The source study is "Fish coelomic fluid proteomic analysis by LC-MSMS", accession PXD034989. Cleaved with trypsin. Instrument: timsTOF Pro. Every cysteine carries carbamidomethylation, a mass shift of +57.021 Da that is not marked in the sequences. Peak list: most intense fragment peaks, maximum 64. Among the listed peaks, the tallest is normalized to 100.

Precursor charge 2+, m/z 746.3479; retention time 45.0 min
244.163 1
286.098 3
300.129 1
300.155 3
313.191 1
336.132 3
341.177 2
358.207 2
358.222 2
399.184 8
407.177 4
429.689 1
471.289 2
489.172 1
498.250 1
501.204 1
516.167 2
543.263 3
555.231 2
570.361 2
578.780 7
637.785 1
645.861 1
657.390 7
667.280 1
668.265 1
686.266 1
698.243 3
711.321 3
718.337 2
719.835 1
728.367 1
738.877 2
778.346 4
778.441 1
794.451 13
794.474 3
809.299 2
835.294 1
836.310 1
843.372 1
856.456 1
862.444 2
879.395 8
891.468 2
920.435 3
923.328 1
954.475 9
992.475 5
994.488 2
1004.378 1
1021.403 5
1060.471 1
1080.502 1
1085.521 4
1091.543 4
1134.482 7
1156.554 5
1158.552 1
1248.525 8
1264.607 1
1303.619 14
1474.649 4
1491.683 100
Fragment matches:
244.163 y2
336.132 b3
341.177 y3-17
358.207 y3
407.177 b4
471.289 y4
516.167 internal-MCHS
543.263 y9^2
570.361 y5
578.780 y10^2
657.390 y6
698.243 b6
794.451 y7
835.294 b7
954.475 y8
1021.403 b9
1085.521 y9
1134.482 b10
1156.554 y10
1248.525 b11
1303.619 y11
1491.683 prec
Proposed peptides:
#1 GMFAMCHSVINPK, 0.99
PTMs: only the fixed ones | Elemental formula: C64H102N18O17S3 | Theoretical neutral mass: 1490.6832 Da | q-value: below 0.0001 | Residues the ladder does not order: G1-M2, P12-K13